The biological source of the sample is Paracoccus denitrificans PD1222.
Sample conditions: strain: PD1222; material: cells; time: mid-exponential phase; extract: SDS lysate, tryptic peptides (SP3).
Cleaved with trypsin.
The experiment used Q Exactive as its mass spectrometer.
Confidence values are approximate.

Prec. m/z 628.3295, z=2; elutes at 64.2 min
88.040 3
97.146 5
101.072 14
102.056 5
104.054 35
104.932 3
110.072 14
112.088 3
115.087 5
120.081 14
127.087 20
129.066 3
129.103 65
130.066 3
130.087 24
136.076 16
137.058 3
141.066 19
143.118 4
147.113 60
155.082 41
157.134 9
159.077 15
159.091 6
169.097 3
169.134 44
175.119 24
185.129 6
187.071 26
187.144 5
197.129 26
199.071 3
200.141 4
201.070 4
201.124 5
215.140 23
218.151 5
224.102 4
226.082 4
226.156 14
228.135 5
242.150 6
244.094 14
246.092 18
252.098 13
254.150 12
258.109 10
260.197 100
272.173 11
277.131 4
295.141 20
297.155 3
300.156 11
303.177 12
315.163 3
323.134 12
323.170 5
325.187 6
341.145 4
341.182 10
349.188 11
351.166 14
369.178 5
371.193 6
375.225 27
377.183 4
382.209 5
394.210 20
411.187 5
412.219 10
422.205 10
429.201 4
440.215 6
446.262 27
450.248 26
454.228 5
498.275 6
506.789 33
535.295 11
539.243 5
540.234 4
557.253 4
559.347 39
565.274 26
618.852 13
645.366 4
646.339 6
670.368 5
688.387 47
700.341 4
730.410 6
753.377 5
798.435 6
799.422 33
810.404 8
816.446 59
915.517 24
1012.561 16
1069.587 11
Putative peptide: ADGPVQEIADLK
ID confidence: 99%
Chemical formula: C54H90N14O20; Precursor mass error: -0.9 ppm; Matched intensity: 66%; Bonds covered: 10 of 11; Protein's organism: Paracoccus denitrificans; Neutral mass: 1254.644 Da
Identified fragments: 260.197 [y2] | 129.103 [y1-H2O] | 147.113 [y1] | 816.446 [y7] | 688.387 [y6] | 169.134 [int(PV-CO)] | 155.082 [int(GP)] | 559.347 [y5] | 799.422 [y7-NH3] | 506.789 [y9 2+] | 375.225 [y3] | 446.262 [y4] | 187.071 [b2] | 197.129 [int(PV)] | 130.087 [y1-NH3] | 915.517 [y8] | 127.087 [int(GP-CO)] | 1012.561 [y9] | 159.077 [a2] | 101.072 [imm Q] | 244.094 [b3] | 323.134 [b4-H2O] | 254.150 [int(GPV)] | 1069.587 [y10] | 300.156 [int(IAD)] | 535.295 [y10 2+] | 412.219 [a5] | 422.205 [b5-H2O] | 258.109 [int(QE)] | 157.134 [int(IA-CO)] | 810.404 [b8] | 185.129 [int(IA)] | 798.435 [y7-H2O] | 498.275 [y9-NH3 2+] | 325.187 [int(PVQ)] | 440.215 [b5] | 371.193 [int(QEI)] | 670.368 [y6-H2O] | 102.056 [imm E] | 369.178 [int(DGPV)] | 382.209 [int(GPVQ)] | 454.228 [int(PVQE)] | 228.135 [int(VQ)] | 200.141 [int(VQ-CO)] | 341.145 [b4] | 429.201 [int(EIAD)] | 226.082 [b3-H2O] | 88.040 [imm D]